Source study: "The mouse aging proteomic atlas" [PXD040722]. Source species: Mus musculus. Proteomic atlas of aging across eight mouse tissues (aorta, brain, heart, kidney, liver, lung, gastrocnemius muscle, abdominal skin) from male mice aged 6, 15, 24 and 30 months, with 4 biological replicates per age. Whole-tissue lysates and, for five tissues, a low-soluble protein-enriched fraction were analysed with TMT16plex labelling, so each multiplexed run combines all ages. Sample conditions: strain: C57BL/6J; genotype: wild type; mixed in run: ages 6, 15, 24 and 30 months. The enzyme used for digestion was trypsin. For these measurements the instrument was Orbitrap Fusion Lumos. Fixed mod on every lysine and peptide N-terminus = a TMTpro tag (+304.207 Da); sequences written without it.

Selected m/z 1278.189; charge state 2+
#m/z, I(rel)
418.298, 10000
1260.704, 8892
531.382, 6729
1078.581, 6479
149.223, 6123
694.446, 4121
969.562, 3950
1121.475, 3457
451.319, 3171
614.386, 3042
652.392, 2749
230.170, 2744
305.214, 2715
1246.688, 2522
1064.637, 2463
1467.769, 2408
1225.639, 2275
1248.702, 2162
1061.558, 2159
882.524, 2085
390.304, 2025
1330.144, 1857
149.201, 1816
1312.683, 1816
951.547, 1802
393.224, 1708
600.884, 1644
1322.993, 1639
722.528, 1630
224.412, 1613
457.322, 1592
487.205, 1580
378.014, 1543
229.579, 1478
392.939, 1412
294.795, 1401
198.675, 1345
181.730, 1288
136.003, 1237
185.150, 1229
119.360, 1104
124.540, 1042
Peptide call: LIYSTSLTM(+15.99)FPTNNNSK
Probability: 0.99
Elemental formula: C101[13C]14H185N23[15N]4O35S
Calculated mass: 2554.3598 Da
Matched intensity: 46%
Backbone bonds with an ion: 9 of 16
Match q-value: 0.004
Observed mass: 2554.363 Da
Fragment matches:
- 418.298: b1
- 531.382: b2
- 1078.581: y7
- 694.446: b3
- 969.562: b6
- 451.319: y1
- 652.392: y3
- 305.214: cleaved tag
- 1064.637: b7-H2O
- 1225.639: y8
- 1061.558: y7-NH3
- 882.524: b5
- 390.304: a1
- 951.547: b6-H2O